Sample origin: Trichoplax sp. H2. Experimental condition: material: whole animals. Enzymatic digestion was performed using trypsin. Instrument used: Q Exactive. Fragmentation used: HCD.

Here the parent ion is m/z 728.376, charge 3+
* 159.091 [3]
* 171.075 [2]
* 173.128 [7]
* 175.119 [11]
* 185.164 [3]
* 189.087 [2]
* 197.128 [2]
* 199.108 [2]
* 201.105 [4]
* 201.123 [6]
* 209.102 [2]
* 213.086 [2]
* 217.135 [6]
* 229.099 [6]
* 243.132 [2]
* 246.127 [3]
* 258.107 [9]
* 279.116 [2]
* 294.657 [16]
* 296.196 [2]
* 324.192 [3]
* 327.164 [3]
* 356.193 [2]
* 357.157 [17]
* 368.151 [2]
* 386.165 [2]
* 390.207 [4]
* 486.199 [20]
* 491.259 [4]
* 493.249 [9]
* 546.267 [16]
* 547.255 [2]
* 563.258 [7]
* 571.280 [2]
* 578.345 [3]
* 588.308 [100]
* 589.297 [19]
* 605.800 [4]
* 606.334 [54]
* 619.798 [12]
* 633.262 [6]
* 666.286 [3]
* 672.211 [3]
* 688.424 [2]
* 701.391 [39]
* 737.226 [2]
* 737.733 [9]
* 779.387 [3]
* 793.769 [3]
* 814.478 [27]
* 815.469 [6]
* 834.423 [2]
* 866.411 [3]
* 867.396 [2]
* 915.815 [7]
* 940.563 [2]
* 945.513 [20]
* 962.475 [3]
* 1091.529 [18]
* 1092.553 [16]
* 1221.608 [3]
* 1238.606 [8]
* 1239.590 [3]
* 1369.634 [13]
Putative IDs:
#1 HAGNLLPMQEFMILPTGASR (confidence 0.99)
PTMs: none
Molecular formula: C96H155N27O27S2
Explained intensity: 74%
Bond coverage: 13 of 19
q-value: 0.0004
From protein: Enolase (TRIADDRAFT_37880, B3RZY5)
Protein positions: 162-181
Precursor neutral mass: 2182.106 Da
Stretches of unproven order: H1-A2, G3-L5, P7-M8, G17-S19
Ions assigned:
  588.31 y6
  606.33 b6
  701.39 y7
  814.48 y8
  486.20 int. PMQE
  945.51 y9
  1091.53 b10
  357.16 int. PMQ
  294.66 y6(2+)
  546.27 b10(2+)
  1369.63 b12
  619.80 b11(2+)
  175.12 y1
  258.11 int. QE
  493.25 b5
  1238.61 b11
  229.10 int. PM
  201.11 int. PM-CO
  390.21 y4
  491.26 y5
  327.16 int. PTGA
  962.48 b9
  1221.61 y11
  834.42 b8
  571.28 y6-NH3
  209.10 b2
  279.12 int. FM
  356.19 int. AGNL
  199.11 int. PT